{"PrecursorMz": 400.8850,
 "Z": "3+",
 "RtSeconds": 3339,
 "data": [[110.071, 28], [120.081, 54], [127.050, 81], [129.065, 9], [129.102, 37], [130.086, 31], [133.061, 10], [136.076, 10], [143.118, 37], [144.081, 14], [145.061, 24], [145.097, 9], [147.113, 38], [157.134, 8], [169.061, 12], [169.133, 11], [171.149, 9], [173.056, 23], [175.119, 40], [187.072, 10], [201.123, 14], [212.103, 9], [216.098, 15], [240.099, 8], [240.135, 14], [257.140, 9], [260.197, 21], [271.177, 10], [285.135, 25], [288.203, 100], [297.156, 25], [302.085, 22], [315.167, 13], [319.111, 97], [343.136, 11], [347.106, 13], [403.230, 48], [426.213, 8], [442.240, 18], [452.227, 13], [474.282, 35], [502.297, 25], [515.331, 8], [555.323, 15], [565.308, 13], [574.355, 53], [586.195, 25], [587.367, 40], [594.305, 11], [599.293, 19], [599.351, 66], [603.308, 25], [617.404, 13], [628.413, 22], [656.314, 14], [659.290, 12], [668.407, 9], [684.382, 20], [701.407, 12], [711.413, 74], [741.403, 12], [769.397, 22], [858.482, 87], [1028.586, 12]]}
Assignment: GDGIFHSNLLK [99%]
Calculated monoisotopic mass: 1199.6299 Da
Mass error: +2.7 ppm
Explained intensity: 33%
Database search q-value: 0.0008
Precursor neutral mass: 1199.633 Da
Termini: one end was not made by the enzyme
Identified fragments:
* 110.071 = Imm-H
* 120.081 = Imm-F
* 129.102 = y1-H2O
* 130.086 = y1-NH3
* 145.061 = a2
* 147.113 = y1
* 173.056 = b2
* 260.197 = y2
* 297.156 = int. SNL-H2O
* 315.167 = int. SNL
* 452.227 = int. HSNL
* 574.355 = y5
* 711.413 = y6
* 858.482 = y7
* 1028.586 = y9

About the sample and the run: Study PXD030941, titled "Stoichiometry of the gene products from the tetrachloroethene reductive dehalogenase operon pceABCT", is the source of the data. enzyme=trypsin. MS used: Orbitrap Exploris 480.